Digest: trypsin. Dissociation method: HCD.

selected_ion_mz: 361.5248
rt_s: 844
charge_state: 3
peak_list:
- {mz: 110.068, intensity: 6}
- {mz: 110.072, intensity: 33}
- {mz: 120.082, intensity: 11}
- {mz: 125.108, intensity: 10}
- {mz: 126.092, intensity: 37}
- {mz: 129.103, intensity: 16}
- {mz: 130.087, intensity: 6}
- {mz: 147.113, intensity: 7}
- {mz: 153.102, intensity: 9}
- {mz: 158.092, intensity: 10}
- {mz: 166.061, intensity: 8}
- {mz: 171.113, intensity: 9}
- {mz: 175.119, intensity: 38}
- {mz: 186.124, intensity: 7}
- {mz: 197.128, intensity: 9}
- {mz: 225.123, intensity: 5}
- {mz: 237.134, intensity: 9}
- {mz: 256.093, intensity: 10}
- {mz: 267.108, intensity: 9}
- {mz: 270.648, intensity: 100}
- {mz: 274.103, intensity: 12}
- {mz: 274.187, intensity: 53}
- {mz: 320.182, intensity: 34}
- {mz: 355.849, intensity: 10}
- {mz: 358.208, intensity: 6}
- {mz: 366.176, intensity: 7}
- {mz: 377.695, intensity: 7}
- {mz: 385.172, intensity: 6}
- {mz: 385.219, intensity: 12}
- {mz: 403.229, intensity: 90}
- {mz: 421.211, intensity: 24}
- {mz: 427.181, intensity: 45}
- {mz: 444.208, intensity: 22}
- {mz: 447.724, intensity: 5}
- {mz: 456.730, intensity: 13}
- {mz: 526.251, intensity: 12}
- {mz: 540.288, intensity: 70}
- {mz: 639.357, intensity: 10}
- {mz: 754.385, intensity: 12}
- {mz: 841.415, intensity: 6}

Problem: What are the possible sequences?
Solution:
#1 [Acetyl]-KASDVHEVR [secure]

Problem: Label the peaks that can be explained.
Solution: [(175.12, "y1"), (274.19, "y2"), (403.23, "y3"), (540.29, "y4"), (270.65, "y4(2+)"), (639.36, "y5"), (320.18, "y5(2+)"), (754.39, "y6"), (377.70, "y6(2+)"), (841.42, "y7"), (421.21, "y7(2+)"), (456.73, "y8(2+)"), (171.11, "b1"), (444.21, "b4"), (158.09, "y1-17"), (385.22, "y3-18"), (447.72, "y8-18(2+)"), (225.12, "b2-17"), (427.18, "b4-17"), (526.25, "b5-17"), (355.85, "precursor-17(3+)"), (237.13, "int. VH"), (256.09, "int. ASD-18"), (267.11, "int. HE"), (274.10, "int. ASD"), (366.18, "int. VHE"), (110.07, "imm. H")]

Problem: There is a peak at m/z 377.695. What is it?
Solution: m/z 377.695 is y6(2+): the last 6 residues (DVHEVR), charge 2+.

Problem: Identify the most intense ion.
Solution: The identity of the m/z 270.648 peak is y4(2+): the last 4 residues (HEVR), charge 2+.

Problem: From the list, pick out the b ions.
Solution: b1 and b4.

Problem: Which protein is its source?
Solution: Pyruvate kinase PKM (PKM, P14618), residues 247 to 255.